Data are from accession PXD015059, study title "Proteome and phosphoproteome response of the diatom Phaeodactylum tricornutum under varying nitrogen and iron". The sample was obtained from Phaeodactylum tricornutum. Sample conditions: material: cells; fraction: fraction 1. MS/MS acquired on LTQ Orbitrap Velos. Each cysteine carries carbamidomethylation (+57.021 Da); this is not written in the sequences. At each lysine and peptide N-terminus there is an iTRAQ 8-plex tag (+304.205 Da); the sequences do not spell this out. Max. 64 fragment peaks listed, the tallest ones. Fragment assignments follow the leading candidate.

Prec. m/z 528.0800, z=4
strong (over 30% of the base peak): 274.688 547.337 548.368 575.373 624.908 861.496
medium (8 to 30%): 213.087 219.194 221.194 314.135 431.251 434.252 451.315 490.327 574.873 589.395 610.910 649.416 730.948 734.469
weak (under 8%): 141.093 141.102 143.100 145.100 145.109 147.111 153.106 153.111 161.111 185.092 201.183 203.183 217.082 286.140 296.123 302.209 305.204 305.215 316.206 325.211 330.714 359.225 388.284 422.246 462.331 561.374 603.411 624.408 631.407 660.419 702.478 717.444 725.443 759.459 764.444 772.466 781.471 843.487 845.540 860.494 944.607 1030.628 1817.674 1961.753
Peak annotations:
  185.092 PD-CO internal
  213.087 PD internal
  217.082 DT internal
  274.688 y2 2+
  296.123 PDT-H2O internal
  305.215 cleaved tag
  314.135 PDT internal
  316.206 y3-H2O 2+
  325.211 y3 2+
  422.246 y5-H2O 2+
  431.251 y5 2+
  434.252 b1
  451.315 y1
  462.331 GK-CO internal
  490.327 GK internal
  547.337 b2
  548.368 y2
  575.373 b5 2+
  589.395 GKV internal
  603.411 LGK internal
  624.908 b6 2+
  631.407 y3-H2O
  649.416 y3
  660.419 b3
  702.478 LGKV internal
  717.444 b4
  725.443 y8 2+
  730.948 b8 2+
  764.444 y4
  772.466 b9-H2O 2+
  781.471 b9 2+
  843.487 y5-H2O
  861.496 y5
Putative peptide: EILGKVPDTPK - 99%
Chemical formula: C75[13C]21H165N22[15N]3O26
Calculated mass: 2108.2973 Da
Intensity explained: 79%